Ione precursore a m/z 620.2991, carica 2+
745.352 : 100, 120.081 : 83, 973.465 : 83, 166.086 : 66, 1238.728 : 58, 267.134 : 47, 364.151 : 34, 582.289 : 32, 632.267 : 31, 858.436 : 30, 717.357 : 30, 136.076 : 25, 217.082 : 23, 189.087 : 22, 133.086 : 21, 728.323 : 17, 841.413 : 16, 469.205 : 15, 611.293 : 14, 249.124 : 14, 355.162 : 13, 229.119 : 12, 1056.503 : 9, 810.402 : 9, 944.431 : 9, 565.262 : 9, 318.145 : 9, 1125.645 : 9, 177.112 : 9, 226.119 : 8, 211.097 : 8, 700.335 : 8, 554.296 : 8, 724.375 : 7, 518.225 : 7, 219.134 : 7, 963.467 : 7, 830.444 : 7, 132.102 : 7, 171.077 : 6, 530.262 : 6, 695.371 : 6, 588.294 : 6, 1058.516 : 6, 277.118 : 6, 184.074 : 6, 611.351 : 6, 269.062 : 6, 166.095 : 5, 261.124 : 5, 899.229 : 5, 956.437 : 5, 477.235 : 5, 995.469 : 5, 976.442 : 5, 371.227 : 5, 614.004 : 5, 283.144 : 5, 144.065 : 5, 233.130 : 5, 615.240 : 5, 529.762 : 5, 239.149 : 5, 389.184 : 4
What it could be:
  YPQENIIDTF (secure, 99%)
Modified residues: none
Molecular formula: C57H82N12O19
Calculated mass: 1238.5819 Da
Precursor error: +1.4 ppm
Bonds covered: 8 of 9
Ion assignments: 120.081 immonium F, 136.076 immonium Y, 166.086 y1, 189.087 internal DT-CO, 217.082 internal DT, 226.119 internal PQ, 229.119 internal ID, 233.130 a2, 249.124 y2-H2O, 261.124 b2, 267.134 y2, 355.162 internal PQE, 364.151 y3-H2O, 389.184 b3, 469.205 internal PQEN, 477.235 y4-H2O, 518.225 b4, 582.289 internal PQENI, 611.293 precursor-H2O++, 615.240 b5-NH3, 632.267 b5, 695.371 internal PQENII, 717.357 a6, 728.323 b6-NH3, 745.352 b6, 830.444 a7, 841.413 b7-NH3, 858.436 b7, 956.437 b8-NH3, 973.465 b8, 1056.503 b9-H2O, 1058.516 y9-H2O

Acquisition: organism=Homo sapiens. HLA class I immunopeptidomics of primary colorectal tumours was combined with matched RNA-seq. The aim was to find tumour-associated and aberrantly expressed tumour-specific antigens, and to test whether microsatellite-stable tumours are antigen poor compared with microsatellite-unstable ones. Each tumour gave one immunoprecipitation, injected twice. Sample details: material: primary tumor tissue (large intestine); clinical group: colorectal adenocarcinoma; extract: HLA class I peptides (W6/32 immunoprecipitation). No enzymatic digestion preceded the measurement of these peptides. The mass spectrometer was Orbitrap Ascend.